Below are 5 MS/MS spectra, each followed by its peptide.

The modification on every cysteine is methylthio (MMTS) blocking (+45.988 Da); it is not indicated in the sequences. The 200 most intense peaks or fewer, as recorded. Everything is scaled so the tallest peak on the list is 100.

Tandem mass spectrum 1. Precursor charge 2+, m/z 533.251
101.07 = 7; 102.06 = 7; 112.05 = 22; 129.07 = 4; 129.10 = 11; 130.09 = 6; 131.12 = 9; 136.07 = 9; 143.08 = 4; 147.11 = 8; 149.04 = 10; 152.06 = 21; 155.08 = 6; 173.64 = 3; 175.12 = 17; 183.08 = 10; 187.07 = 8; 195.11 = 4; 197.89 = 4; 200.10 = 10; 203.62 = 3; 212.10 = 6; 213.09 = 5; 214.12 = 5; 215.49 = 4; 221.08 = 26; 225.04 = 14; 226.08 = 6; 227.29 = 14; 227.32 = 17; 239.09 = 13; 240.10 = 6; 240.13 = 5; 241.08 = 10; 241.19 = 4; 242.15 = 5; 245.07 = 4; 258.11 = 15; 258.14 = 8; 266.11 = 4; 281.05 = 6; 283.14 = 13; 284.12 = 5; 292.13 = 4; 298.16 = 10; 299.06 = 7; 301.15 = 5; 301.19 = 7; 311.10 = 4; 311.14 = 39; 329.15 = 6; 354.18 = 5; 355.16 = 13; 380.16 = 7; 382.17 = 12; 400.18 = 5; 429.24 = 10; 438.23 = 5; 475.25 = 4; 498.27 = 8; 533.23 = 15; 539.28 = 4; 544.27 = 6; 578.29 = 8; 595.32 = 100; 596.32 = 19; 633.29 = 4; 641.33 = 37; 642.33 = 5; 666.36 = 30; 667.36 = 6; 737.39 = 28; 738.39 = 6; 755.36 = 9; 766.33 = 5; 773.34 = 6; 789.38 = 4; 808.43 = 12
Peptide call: (pyro)-QAQNPDQGPK
P(correct): 0.99
Other candidates: none in contention
PTMs: cyclisation to pyroglutamate on the N-terminus | Calculated monoisotopic mass: 1064.4887 Da | Cleavages seen: 7 of 9 | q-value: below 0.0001 | Precursor neutral mass: 1064.487 Da | Residues the ladder does not order: Q1-A2, G8-P9
Identified fragments: 147.11 -> y1, 301.19 -> y3, 429.24 -> y4, 544.27 -> y5, 641.33 -> y6, 755.36 -> y7, 183.08 -> b2, 311.14 -> b3, 129.10 -> y1-H2O, 130.09 -> y1-NH3, 155.08 -> a2, 283.14 -> a3, 101.07 -> imm. Q, 642.33 -> y6 isotope

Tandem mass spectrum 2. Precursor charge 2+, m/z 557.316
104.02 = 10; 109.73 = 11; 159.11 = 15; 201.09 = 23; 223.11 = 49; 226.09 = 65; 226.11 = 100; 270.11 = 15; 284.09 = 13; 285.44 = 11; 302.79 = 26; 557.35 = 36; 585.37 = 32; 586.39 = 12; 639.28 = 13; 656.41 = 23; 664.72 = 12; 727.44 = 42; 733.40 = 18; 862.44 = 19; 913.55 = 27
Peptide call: AESVAAPITVR
P(correct): 0.90
Other candidates: none in contention
PTMs: none | Calculated monoisotopic mass: 1112.6190 Da | Cleavages seen: 4 of 10 | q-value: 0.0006 | Precursor neutral mass: 1112.617 Da | Residues the ladder does not order: A1-E2, S3-V4, P7-R11
Identified fragments: 585.37 -> y5, 656.41 -> y6, 727.44 -> y7, 913.55 -> y9, 201.09 -> b2, 270.11 -> b3-H2O

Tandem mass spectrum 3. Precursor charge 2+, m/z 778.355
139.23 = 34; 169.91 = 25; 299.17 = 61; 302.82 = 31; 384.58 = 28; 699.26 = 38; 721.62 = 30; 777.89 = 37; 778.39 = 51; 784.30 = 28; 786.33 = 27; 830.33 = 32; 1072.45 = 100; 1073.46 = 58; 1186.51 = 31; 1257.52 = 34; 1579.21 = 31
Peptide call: NALANPLYCPDYR
P(correct): 0.90
Other candidates: none in contention
PTMs: only the fixed ones | Calculated monoisotopic mass: 1554.6959 Da | Cleavages seen: 3 of 12 | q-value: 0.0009 | Precursor neutral mass: 1554.695 Da | Residues the ladder does not order: N1-L3, A4-N5, P6-Y8, C9-R13
Identified fragments: 699.26 -> y5, 1072.45 -> y8, 299.17 -> b3, 1073.46 -> y8 isotope

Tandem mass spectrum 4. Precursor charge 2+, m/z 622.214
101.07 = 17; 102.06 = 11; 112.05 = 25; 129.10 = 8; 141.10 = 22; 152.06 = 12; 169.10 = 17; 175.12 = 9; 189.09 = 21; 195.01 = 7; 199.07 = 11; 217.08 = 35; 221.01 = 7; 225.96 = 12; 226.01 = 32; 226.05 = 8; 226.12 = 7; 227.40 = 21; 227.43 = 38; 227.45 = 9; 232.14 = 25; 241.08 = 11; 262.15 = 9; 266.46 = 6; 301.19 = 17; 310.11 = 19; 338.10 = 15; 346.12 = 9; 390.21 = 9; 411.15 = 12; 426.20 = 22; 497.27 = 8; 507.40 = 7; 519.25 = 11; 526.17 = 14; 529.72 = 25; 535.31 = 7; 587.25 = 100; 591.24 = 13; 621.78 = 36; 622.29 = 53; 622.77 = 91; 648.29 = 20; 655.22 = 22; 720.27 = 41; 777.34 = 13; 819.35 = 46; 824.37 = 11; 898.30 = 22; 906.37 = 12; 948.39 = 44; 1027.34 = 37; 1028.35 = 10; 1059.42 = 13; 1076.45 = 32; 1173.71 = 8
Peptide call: SEENEEDCSR
P(correct): 0.99
Other candidates: none in contention
PTMs: only the fixed ones | Calculated monoisotopic mass: 1242.4129 Da | Cleavages seen: 7 of 9 | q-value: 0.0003 | Precursor neutral mass: 1242.413 Da | Residues the ladder does not order: S1-E2, N4-E5
Identified fragments: 175.12 -> y1, 262.15 -> y2, 411.15 -> y3, 526.17 -> y4, 655.22 -> y5, 898.30 -> y7, 1027.34 -> y8, 217.08 -> b2, 346.12 -> b3, 199.07 -> b2-H2O, 189.09 -> a2, 102.06 -> imm. E, 1028.35 -> y8 isotope

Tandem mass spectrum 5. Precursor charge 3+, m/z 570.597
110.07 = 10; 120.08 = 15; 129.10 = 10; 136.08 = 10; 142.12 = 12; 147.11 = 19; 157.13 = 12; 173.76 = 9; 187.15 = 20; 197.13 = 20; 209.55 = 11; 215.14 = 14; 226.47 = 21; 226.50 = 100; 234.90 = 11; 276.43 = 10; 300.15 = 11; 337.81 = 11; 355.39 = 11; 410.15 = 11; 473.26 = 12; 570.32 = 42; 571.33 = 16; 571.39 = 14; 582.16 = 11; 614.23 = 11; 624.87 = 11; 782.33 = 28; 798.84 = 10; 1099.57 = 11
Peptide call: LTALDYHNPAGFNCK
P(correct): 0.90
Other candidates: none in contention
PTMs: only the fixed ones | Calculated monoisotopic mass: 1708.7701 Da | Cleavages seen: 6 of 14 | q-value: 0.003 | Precursor neutral mass: 1708.769 Da | Residues the ladder does not order: A3-N8, P9-A10, G11-F12, N13-C14
Identified fragments: 147.11 -> y1, 410.15 -> y3, 614.23 -> y5, 782.33 -> y7, 798.84 -> y14 2+, 215.14 -> b2, 129.10 -> y1-H2O, 197.13 -> b2-H2O, 187.15 -> a2, 300.15 -> internal-ALD, 110.07 -> imm. H, 120.08 -> imm. F, 136.08 -> imm. Y

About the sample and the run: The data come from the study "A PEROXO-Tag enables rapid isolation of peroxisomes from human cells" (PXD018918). The biological material was derived from Homo sapiens. Experimental condition: strain: HEK293T; material: whole-cell lysate; extract: none (whole-cell digest); pool: Control-PEROXO and HA-PEROXO cells combined, high pH fractionated. Proteins were proteolysed with trypsin. MS instrument: Q Exactive HF-X.